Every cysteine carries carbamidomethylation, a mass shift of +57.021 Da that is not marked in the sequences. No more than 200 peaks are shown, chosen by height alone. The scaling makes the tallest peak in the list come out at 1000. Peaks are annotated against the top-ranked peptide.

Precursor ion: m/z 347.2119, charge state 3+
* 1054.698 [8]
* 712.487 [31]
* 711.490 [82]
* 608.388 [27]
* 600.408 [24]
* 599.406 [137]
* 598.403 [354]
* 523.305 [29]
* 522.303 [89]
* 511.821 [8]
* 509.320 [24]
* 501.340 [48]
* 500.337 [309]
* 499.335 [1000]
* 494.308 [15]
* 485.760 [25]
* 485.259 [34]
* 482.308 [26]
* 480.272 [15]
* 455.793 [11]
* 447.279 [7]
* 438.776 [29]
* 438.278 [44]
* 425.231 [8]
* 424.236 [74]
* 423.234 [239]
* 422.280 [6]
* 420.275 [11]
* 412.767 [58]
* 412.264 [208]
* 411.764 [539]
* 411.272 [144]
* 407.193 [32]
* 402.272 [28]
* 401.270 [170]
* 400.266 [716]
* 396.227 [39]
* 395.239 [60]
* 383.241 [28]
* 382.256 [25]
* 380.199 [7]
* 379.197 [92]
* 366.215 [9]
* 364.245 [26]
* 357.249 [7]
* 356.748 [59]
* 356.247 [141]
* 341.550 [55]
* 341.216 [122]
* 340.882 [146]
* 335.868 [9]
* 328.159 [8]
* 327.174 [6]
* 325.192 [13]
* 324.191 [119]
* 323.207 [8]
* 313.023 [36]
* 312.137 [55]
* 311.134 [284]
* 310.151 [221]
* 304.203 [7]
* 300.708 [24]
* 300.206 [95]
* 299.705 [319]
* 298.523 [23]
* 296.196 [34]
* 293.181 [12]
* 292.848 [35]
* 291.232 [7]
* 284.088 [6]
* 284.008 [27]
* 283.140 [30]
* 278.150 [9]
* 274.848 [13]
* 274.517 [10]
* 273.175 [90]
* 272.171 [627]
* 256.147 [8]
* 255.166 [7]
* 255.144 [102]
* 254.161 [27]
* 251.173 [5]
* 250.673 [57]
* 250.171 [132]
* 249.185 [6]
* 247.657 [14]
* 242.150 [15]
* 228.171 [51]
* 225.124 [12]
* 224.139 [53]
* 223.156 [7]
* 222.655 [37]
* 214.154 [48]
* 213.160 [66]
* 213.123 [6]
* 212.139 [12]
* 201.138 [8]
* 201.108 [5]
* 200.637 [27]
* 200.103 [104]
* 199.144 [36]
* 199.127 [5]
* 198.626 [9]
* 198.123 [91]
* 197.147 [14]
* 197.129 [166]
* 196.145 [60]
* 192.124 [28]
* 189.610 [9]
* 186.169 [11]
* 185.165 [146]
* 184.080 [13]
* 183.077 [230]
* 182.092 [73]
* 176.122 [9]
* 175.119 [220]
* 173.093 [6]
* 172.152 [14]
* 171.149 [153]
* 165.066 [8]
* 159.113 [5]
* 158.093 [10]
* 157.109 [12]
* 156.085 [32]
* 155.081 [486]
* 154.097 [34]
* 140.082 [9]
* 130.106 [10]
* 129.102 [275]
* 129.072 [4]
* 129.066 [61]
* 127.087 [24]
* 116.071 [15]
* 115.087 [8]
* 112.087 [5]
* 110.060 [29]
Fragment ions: y1 +R (175.119); y2 +P (272.171); y3 +K (400.266); y3 2+ (200.637); y4 +V (499.335); y4 2+ (250.171); y5 +V (598.403); y5 2+ (299.705); y6 +I (711.490); y6 2+ (356.247); y7 2+ +Q (420.275); y8 2+ +A (455.793); b2 +QA (200.103); b3 +Q (328.159); y1-H2O (157.109); y1-NH3 (158.093); y2-H2O (254.161); y2-NH3 (255.144); y3-H2O (382.256); y3-NH3 (383.241); y3-NH3 2+ (192.124); y4-NH3 (482.308); y7-NH3 2+ (411.764); y8-NH3 2+ (447.279); b2-H2O (182.092); b2-NH3 (183.077); b3-H2O (310.151); b3-NH3 (311.134); b4-H2O (423.234); b5-H2O (522.303); precursor-H2O 3+ (340.882); internal VV-CO (171.149); internal IV-CO (185.165); internal VV (199.144); internal IV (213.160); internal QI-CO (214.154); internal VK (228.171); internal QI (242.150); internal QIV (341.216); imm. R-NH3 (112.087); internal VV-CO 13C (172.152); y1 13C (176.122); b2-NH3 13C (184.080); internal IV-CO 13C (186.169); b2 13C (201.108); y3 2+ 13C (201.138); y4 2+ 13C (250.673); y4 2+ 13C2 (251.173); y2-H2O 13C (255.166); y2-NH3 13C (256.147); y2 13C (273.175); y5 2+ 13C (300.206); y5 2+ 13C2 (300.708); b3-NH3 13C (312.137); y6 2+ 13C (356.748); y6 2+ 13C2 (357.249); y3 13C (401.270); y3 13C2 (402.272); y7-NH3 2+ 13C (412.264); y7-NH3 2+ 13C2 (412.767); b4-H2O 13C (424.236); y4 13C (500.337); y4 13C2 (501.340); b5-H2O 13C (523.305); y5 13C (599.406); y5 13C2 (600.408); y6 13C (712.487)
Ranking:
1) QAQIVVKPR selected as M+1 [0.90]
Elemental formula: C46H83N15O12
Intensity explained: 76%
Bond coverage: 8 of 8
From protein: Coiled-coil domain-containing protein 43 (CCDC43, Q96MW1)
Residues: 110-118
Observed mass: 1038.614 Da (M+1 peak)
Order not shown by the fragments: none

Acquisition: The biological source of the sample is Homo sapiens. The sample was digested using trypsin. Fragmentation | HCD.